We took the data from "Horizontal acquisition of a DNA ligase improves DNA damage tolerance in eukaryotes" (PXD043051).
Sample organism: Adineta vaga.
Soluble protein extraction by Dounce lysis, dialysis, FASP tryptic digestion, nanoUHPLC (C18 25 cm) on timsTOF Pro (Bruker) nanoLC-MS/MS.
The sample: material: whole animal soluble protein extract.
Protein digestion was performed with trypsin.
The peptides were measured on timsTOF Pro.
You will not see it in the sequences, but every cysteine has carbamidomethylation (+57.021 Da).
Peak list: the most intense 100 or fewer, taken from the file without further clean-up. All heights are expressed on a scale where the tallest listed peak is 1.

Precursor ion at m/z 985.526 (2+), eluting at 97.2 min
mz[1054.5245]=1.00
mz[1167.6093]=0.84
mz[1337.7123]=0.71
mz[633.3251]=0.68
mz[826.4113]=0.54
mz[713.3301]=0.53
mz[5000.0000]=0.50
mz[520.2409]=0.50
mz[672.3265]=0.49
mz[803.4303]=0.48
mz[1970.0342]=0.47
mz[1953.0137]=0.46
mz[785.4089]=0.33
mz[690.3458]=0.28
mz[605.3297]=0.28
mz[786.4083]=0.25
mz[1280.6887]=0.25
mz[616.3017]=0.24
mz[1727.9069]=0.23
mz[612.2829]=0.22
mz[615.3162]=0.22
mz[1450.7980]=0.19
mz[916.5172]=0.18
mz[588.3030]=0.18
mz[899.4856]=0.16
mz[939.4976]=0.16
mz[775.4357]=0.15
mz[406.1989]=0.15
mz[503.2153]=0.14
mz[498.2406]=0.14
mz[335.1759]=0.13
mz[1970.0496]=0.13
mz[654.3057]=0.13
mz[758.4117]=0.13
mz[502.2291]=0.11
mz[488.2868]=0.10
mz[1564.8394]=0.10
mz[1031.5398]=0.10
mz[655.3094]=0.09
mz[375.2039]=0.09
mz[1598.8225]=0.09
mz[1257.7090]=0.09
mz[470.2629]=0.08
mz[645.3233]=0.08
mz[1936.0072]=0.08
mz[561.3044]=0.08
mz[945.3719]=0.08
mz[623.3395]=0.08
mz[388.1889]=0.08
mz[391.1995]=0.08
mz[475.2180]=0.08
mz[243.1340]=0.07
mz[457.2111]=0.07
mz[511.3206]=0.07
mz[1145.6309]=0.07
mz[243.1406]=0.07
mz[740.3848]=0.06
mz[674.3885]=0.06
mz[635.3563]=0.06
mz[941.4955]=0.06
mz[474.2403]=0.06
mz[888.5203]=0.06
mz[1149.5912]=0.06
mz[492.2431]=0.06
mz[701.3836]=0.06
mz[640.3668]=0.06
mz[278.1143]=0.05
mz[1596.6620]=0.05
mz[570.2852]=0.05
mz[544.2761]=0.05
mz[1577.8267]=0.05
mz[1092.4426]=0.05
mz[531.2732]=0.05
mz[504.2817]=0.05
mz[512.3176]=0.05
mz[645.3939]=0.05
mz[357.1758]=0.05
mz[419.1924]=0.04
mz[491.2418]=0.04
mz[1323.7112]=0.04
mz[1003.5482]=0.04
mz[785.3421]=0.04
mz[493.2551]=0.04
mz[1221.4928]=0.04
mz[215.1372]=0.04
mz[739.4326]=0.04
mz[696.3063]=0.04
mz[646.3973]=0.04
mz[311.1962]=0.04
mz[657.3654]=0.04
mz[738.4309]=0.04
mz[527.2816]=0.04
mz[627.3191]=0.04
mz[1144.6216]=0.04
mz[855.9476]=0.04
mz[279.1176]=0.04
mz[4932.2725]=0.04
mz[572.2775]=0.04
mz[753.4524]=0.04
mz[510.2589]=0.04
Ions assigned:
- y9+, 1054.5245
- y10+, 1167.6093
- y12+, 1337.7123
- b5+, 633.3251
- y7+, 826.4113
- y6+, 713.3301
- b4+, 520.2409
- b7+, 803.4303
- parent+, 1970.0342
- b6+, 690.3458
- a5+, 605.3297
- y11+, 1280.6887
- b5-NH3+, 616.3017
- y15+, 1727.9069
- y5+, 612.2829
- b5-H2O+, 615.3162
- y13+, 1450.7980
- b8+, 916.5172
- b8-NH3+, 899.4856
- y8+, 939.4976
- a7+, 775.4357
- b3+, 406.1989
- b4-NH3+, 503.2153
- y4+, 498.2406
- y3+, 335.1759
- b4-H2O+, 502.2291
- y14+, 1564.8394
- b9+, 1031.5398
- b11+, 1257.7090
- b3-H2O+, 388.1889
- int(LYN), 391.1995
- b2+, 243.1340
- a8+, 888.5203
- y10-H2O+, 1149.5912
- a4+, 492.2431
- int(YN), 278.1143
- int(LYNL), 504.2817
- a9+, 1003.5482
- a2+, 215.1372
- y6-NH3+, 696.3063
- b10+, 1144.6216
- y15-NH3++, 855.9476
Ranked matches:
1) ELYNLGIIDILTNYGMK 99%
PTMs: none; Monoisotopic mass: 1969.0231 Da; Explained intensity: 65%; Backbone bonds with an ion: 13 of 16; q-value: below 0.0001; Observed mass: 1969.037 Da; Order taken from the database: E1-L2, G15-K17